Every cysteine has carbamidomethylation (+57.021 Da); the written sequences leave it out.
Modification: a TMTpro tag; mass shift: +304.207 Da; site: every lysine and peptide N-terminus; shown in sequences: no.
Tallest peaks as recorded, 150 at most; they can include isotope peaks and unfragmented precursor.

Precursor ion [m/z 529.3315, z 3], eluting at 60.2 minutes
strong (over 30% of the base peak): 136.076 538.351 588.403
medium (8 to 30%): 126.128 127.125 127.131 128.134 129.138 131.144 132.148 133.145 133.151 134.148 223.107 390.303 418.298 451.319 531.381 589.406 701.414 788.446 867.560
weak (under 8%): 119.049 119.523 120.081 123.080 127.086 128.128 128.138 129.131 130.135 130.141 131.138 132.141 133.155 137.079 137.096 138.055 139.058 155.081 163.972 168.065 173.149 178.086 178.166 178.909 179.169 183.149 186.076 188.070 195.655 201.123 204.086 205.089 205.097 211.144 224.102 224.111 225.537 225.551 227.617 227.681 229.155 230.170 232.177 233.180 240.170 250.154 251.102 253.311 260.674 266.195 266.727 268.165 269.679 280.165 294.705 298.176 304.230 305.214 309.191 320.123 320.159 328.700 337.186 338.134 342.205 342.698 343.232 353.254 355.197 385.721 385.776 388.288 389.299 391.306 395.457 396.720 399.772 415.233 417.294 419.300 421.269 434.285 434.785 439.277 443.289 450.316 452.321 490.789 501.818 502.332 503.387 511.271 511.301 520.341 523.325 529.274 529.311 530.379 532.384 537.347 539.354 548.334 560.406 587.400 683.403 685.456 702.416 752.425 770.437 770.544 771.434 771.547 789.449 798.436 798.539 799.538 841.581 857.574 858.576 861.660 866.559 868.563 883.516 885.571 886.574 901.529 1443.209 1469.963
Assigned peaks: 126.128 tag reporter; 127.086 GP-CO internal; 127.125 tag reporter; 127.131 tag reporter; 128.128 tag reporter; 128.134 tag reporter; 128.138 tag reporter; 129.131 tag reporter; 129.138 tag reporter; 130.135 tag reporter; 130.141 tag reporter; 131.138 tag reporter; 131.144 tag reporter; 132.141 tag reporter; 132.148 tag reporter; 133.145 tag reporter; 133.151 tag reporter; 133.155 tag reporter; 134.148 tag reporter; 136.076 imm(Y); 137.079 imm(Y) isotope; 155.081 GP internal; 183.149 PL-CO internal; 201.123 LS internal; 211.144 PL internal; 223.107 SY-CO internal; 224.111 SY-CO internal isotope; 251.102 SY internal; 260.674 y(2)-H2O^2+; 268.165 LGP internal; 269.679 y(2)^2+; 280.165 PLS-H2O internal; 298.176 PLS internal; 305.214 cleaved tag; 320.123 SYS-H2O internal; 338.134 SYS internal; 342.205 y(3)-H2O^2+; 342.698 y(3)-NH3^2+; 355.197 GPLS internal; 385.721 y(4)-H2O^2+; 390.303 a(1); 391.306 a(1) isotope; 418.298 b(1); 419.300 b(1) isotope; 451.319 y(1); 452.321 y(1) isotope; 490.789 y(6)-H2O^2+; 503.387 a(2); 520.341 y(2)-H2O; 523.325 precursor-H2O^3+; 531.381 b(2); 532.384 b(2) isotope; 538.351 y(2); 539.354 y(2) isotope; 560.406 a(3); 588.403 b(3); 589.406 b(3) isotope; 683.403 y(3)-H2O; 685.456 b(4); 701.414 y(3); 702.416 y(3) isotope; 770.437 y(4)-H2O; 770.544 a(5); 771.434 y(4)-H2O isotope; 771.547 a(5) isotope; 788.446 y(4); 789.449 y(4) isotope; 798.539 b(5); 799.538 b(5) isotope; 857.574 a(6); 858.576 a(6) isotope; 867.560 b(6)-H2O; 868.563 b(6)-H2O isotope; 883.516 y(5)-H2O; 885.571 b(6); 886.574 b(6) isotope; 901.529 y(5)
Call: ILGPLSYSK
ID confidence: 0.99
Calculated mass: 1584.9736 Da | Share of listed intensity explained: 89% | Cleavages seen: 8 of 8 | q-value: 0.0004 | Source protein: Lumican (LUM, P51884) | Position in protein: 297-305 | Taxon: Homo sapiens | Measured neutral mass: 1584.973 Da | Order taken from the database: none

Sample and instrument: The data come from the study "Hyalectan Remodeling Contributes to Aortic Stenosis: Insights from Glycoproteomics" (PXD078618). The sample was sourced from Homo sapiens. Experimental condition: material: aortic valve leaflet; extract: guanidine HCl extract, glycopeptide enriched (HILIC-Z); multiplexed groups: control valve, noncalcified and calcified regions of diseased valve, pooled reference. Digestion of the proteins employed trypsin. Precursors were fragmented using HCD; instrument: Orbitrap Ascend.